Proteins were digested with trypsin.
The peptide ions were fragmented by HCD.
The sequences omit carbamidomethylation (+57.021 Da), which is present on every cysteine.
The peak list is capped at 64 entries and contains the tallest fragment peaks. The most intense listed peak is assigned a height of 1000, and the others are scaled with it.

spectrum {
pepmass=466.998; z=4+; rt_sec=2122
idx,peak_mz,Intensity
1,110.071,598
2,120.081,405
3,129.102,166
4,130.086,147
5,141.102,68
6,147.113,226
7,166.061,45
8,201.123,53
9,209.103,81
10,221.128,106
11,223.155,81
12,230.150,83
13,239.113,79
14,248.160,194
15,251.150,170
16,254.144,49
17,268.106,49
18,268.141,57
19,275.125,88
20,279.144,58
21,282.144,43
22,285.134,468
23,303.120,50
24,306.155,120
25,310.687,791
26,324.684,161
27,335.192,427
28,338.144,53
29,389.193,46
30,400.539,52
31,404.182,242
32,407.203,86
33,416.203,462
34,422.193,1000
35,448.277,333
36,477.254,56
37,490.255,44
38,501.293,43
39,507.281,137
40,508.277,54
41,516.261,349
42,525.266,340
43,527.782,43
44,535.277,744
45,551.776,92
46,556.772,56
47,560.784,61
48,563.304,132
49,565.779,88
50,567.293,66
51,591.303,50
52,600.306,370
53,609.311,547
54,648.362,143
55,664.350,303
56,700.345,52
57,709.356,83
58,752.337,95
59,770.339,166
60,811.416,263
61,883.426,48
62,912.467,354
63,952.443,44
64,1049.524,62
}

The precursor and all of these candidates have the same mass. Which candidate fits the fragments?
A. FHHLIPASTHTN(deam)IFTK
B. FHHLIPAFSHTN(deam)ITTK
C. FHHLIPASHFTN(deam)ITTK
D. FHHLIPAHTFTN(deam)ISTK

Option: D; peptide: FHHLIPAHTFTN(deam)ISTK. Matched b and y ions per candidate: 12 for A, 12 for B, 12 for C and 21 for D.

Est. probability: 99%
Labelled peaks:
imm(H): 110.071
imm(F): 120.081
y1-H2O: 129.102
y1-NH3: 130.086
y1: 147.113
int. IS: 201.123
int. AH: 209.103
int. HL-CO: 223.155
y2-H2O: 230.150
int. HT: 239.113
y2: 248.160
int. HL: 251.150
b4^2: 268.141
int. HH: 275.125
b2: 285.134
int. PAH: 306.155
b5^2: 324.684
y3: 335.192
b3-H2O: 404.182
int. PAHT: 407.203
b3: 422.193
y4: 448.277
b8^2: 477.254
int. HHLI: 501.293
a4: 507.281
y9-H2O^2: 516.261
y9^2: 525.266
b9^2: 527.782
b4: 535.277
y10-H2O^2: 551.776
y10^2: 560.784
y5: 563.304
y11-H2O^2: 600.306
y11^2: 609.311
b5: 648.362
y6: 664.350
b12-H2O^2: 700.345
b12^2: 709.356
y7: 811.416
y8: 912.467
y9: 1049.524